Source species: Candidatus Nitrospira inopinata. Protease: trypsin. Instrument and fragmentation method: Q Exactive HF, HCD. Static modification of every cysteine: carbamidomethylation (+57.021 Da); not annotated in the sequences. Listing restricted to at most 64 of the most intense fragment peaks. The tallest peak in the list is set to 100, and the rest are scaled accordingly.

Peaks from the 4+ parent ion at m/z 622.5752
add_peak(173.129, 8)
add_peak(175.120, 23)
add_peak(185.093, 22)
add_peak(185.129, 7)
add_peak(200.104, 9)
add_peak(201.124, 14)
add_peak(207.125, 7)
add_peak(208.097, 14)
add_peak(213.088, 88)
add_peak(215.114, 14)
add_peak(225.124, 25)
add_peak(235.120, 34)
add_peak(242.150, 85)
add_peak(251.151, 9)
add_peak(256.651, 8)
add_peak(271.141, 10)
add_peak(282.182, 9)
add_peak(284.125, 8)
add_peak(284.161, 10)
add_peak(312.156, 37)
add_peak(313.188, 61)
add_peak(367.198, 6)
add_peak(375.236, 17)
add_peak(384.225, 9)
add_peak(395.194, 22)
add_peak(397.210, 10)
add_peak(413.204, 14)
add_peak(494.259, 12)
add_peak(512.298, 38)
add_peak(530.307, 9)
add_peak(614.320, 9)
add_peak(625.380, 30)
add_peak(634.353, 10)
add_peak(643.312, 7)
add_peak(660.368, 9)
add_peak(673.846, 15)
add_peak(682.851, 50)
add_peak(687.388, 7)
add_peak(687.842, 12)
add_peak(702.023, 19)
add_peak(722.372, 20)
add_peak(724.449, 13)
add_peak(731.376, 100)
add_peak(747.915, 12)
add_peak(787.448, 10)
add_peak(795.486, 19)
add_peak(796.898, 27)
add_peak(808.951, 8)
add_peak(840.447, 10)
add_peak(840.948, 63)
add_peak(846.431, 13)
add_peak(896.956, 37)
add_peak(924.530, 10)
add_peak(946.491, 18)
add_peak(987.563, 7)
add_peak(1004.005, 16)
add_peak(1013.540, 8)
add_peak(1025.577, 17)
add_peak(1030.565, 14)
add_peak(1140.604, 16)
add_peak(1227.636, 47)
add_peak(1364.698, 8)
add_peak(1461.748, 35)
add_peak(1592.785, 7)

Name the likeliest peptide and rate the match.
LQAAPDVTVMPHSDTEAVIHTVR
Conf.: 99%
Not ruled out: n/a

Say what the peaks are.
173.129: VT-CO internal
175.120: y1+
185.093: PD-CO internal
200.104: QA internal
201.124: VT internal
207.125: PH-CO internal
213.088: PD internal
225.124: b2-NH3+
235.120: PH internal
242.150: b2+
251.151: IH internal
256.651: y4++
271.141: QAA internal
284.125: APD internal
312.156: PDV internal
313.188: b3+
367.198: b4-NH3+
375.236: y3+
384.225: b4+
413.204: PDVT internal
512.298: y4+
614.320: y11++
625.380: y5+
643.312: PDVTVM internal
673.846: y12-H2O++
682.851: y12++
702.023: y19+++
722.372: y13-H2O++
724.449: y6+
731.376: y13++
795.486: y7+
796.898: y14++
846.431: y15++
896.956: y16++
924.530: y8+
946.491: y17++
1004.005: y18++
1025.577: y9+
1140.604: y10+
1227.636: y11+
1364.698: y12+
1461.748: y13+
1592.785: y14+